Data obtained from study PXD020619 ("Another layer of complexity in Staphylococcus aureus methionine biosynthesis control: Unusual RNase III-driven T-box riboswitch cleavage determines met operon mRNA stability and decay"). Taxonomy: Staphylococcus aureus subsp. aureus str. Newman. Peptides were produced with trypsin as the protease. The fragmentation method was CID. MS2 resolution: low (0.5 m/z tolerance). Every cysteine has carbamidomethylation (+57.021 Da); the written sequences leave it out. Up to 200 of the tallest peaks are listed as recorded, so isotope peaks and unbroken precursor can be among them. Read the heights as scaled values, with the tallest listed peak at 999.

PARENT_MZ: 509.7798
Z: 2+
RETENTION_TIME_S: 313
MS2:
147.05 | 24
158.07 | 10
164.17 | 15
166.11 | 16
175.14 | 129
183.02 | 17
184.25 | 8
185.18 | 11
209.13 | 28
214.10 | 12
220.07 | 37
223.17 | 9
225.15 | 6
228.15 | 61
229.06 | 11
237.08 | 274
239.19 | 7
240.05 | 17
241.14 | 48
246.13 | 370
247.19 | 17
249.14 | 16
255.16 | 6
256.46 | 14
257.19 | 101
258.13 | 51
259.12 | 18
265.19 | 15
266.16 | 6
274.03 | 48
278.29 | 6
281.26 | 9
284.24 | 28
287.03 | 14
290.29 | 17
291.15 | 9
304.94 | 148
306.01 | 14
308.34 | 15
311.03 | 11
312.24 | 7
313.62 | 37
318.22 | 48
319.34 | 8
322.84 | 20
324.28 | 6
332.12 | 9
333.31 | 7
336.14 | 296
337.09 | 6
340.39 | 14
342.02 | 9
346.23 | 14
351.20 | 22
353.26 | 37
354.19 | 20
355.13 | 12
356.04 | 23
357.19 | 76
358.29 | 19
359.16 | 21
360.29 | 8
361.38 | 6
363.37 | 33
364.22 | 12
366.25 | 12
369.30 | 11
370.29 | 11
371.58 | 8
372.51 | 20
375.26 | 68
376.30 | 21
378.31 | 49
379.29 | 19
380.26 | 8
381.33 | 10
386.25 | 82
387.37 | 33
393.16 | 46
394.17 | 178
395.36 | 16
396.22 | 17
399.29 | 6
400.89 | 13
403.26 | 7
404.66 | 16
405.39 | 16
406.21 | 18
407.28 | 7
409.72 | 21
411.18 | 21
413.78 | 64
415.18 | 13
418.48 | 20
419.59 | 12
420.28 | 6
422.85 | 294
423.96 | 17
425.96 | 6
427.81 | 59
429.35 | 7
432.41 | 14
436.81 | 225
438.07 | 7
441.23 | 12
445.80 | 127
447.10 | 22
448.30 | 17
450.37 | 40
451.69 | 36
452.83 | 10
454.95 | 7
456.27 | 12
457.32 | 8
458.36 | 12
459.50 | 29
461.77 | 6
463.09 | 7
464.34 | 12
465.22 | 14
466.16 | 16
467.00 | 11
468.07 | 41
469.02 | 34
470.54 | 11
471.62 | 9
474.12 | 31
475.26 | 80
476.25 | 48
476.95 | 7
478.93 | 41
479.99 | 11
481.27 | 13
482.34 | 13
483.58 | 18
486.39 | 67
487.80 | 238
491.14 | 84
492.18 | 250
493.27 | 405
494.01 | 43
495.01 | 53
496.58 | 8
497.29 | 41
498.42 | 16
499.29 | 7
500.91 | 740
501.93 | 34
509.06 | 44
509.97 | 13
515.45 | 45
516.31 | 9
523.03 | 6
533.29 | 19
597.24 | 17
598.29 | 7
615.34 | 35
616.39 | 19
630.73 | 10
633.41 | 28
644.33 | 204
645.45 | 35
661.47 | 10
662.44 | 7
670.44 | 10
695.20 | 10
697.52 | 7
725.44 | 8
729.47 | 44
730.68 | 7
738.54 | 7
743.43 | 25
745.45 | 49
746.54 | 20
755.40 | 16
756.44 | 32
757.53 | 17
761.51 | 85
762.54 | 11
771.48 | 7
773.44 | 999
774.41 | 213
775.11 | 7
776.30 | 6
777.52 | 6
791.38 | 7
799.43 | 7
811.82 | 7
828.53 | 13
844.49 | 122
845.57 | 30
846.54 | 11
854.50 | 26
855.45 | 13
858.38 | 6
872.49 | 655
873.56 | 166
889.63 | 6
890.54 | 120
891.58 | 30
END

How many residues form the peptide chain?
Residues: 8.

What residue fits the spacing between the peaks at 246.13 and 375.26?
The peaks are 129.13 apart, matching glutamate (E) with residue mass 129.04.

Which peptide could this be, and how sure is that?
TRKEEEVK
Estimated confidence: 99%

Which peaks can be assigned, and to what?
y1 (147.05); y2-H2O (228.15); b2-NH3 (241.14); y2 (246.13); y3-H2O (357.19); y3-H2O 13C (358.29); y3 (375.26); y3 13C (376.30); b3 (386.25); b7²⁺ (436.81); b4-H2O (497.29); b4-H2O 13C (498.42); precursor-H2O²⁺ (500.91); b4 (515.45); b4 13C (516.31); y5-H2O (615.34); y5-H2O 13C (616.39); y5 (633.41); b5 (644.33); b5 13C (645.45); y6-H2O (743.43); b6-NH3 (756.44); b6-NH3 13C (757.53); y6 (761.51); y6 13C (762.54); b6 (773.44); b6 13C (774.41); a7 (844.49); b7-H2O (854.50); b7-H2O 13C (855.45); b7 (872.49); b7 13C (873.56)

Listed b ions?
b3, b4, b5, b6 and b7.